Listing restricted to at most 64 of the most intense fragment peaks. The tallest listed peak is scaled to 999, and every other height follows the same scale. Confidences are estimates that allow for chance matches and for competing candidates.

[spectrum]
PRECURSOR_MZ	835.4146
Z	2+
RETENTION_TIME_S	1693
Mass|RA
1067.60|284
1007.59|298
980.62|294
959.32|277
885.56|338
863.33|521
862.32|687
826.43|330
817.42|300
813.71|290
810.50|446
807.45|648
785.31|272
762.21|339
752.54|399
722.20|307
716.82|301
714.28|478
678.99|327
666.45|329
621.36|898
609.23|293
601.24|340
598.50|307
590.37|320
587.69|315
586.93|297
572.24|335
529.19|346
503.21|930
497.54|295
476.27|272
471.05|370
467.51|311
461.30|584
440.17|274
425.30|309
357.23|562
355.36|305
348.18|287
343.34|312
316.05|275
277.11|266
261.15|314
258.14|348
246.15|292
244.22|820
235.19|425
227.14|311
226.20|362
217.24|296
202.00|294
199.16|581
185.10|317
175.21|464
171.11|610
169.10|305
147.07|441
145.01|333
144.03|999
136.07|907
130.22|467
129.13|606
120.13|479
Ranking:
- DQLLENLQEGM(+15.99)HVK [0.99]
Modifications: oxidation on M11 | Monoisotopic mass: 1668.8141 Da | Precursor mass error: +0.3 ppm | Matched intensity: 12% | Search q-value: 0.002 | Precursor neutral mass: 1668.815 Da | Order not fixed by the main ion series: D1-Q2, L4-H12
Fragment assignments: y_1 at 147.07; y_2 at 246.15; b_2 at 244.22; b_3 at 357.23; y_1-H2O at 129.13; b_2-H2O at 226.20

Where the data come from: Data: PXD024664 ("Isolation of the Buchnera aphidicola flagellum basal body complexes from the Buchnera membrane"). Organism(s): Buchnera aphidicola str. APS (Acyrthosiphon pisum). Experimental condition: strain: APS (symbiont of Acyrthosiphon pisum); material: Buchnera cells isolated from pea aphids; host: Acyrthosiphon pisum line LSR1, 4th instar. Proteolysis was carried out with trypsin. Acquisition instrument: Orbitrap Fusion. Fragment tolerance: 0.5 m/z.